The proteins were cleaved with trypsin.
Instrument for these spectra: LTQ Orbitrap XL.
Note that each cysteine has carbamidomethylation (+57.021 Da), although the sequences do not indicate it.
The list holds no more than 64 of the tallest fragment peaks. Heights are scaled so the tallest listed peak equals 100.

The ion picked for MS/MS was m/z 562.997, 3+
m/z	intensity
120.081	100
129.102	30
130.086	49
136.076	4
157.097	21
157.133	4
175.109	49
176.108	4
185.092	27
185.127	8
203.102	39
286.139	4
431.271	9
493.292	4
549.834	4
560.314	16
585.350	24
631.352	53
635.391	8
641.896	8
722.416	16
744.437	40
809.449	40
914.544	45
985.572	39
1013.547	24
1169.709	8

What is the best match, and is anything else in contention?
TTTTIALAGLLAEAGKR, probability 0.99

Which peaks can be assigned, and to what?
157.133 = int. IA-CO | 175.109 = a2 | 185.092 = b2-H2O | 185.127 = int. IA | 203.102 = b2 | 286.139 = b3-H2O | 431.271 = y4 | 493.292 = y10^2 | 549.834 = y11^2 | 560.314 = y5 | 585.350 = y12^2 | 631.352 = y6 | 641.896 = y13^2 | 744.437 = y7 | 914.544 = y9 | 985.572 = y10 | 1169.709 = y12

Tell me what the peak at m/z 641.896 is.
The annotation at m/z 641.896 is y13^2, which stands for the last 13 residues (IALAGLLAEAGKR), charge 2+.

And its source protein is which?
ParA family protein (PP_4334, Q88EW8), residues 38 to 54.

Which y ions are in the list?
y4, y5, y6, y7, y9, y10, y11, y12 and y13.

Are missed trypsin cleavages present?
It contains 1, located after K16.